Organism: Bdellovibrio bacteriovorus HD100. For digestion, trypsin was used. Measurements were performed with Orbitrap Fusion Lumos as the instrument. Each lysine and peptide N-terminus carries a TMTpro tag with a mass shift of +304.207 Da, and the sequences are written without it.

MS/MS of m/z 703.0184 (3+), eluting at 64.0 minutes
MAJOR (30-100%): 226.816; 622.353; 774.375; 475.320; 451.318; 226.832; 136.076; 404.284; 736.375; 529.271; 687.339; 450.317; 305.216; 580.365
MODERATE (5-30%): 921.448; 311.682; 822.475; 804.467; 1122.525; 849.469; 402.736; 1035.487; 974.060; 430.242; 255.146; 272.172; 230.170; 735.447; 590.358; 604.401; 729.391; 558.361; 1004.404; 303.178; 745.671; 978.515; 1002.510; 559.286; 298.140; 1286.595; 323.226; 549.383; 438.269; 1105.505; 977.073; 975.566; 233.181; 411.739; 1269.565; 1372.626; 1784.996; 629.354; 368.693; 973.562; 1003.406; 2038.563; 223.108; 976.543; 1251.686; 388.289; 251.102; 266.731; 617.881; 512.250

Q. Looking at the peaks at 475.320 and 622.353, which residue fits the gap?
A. The spacing comes out at 147.033. That corresponds to methionine (M) with oxidation, residue mass 147.035.

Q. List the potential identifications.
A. VAM[Oxidation]LSYSNFSGAEGTPR [high]

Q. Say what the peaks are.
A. {"622.35": "b3", "774.38": "y8", "475.32": "b2", "136.08": "immonium Y", "404.28": "b1", "687.34": "y7", "305.22": "tag ion", "921.45": "y9", "822.48": "b5", "804.47": "b5-H2O", "1122.53": "y11", "1035.49": "y10", "430.24": "y4", "255.15": "y2-NH3", "272.17": "y2", "735.45": "b4", "558.36": "b3-CH4SO", "559.29": "y5", "1105.51": "y11-NH3", "1372.63": "y13", "223.11": "internal SY-CO", "251.10": "internal SY"}

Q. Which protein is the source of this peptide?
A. NADP-dependent malic enzyme (B9G79_09885, A0A1Z3N8R4), residues 640 to 656.